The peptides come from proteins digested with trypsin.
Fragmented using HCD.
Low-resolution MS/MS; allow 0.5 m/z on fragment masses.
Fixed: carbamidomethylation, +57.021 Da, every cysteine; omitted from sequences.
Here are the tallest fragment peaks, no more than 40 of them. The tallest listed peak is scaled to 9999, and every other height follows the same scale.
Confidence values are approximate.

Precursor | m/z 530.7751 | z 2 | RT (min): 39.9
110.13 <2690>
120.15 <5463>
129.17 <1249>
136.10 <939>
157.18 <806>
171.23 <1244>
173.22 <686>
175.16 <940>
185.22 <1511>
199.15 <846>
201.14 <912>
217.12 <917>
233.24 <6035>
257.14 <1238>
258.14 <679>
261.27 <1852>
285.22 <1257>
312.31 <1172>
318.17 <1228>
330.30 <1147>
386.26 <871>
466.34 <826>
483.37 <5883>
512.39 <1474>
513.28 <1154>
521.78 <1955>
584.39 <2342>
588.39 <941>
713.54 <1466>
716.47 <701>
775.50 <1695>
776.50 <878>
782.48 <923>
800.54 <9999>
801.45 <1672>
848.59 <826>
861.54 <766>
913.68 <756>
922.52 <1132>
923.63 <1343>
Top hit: FLSETPGPGR
P(correct): 99%
Modified residues: none
Formula: C47H73N13O15
Monoisotopic mass: 1059.5349 Da
Precursor mass error: +0.7 ppm
Backbone bonds with an ion: 7 of 9
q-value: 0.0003
Species: Deinococcus radiodurans
Neutral mass: 1059.536 Da
What each peak is:
m/z 800.54: y8
m/z 233.24: a2
m/z 483.37: y5
m/z 584.39: y6
m/z 521.78: p-H2O++
m/z 261.27: b2
m/z 801.45: y8 isotope
m/z 713.54: y7
m/z 312.31: y3-NH3
m/z 330.30: b3-H2O
m/z 175.16: y1
m/z 782.48: y8-H2O
m/z 386.26: y4
m/z 466.34: y5-NH3
m/z 157.18: y1-H2O
m/z 913.68: y9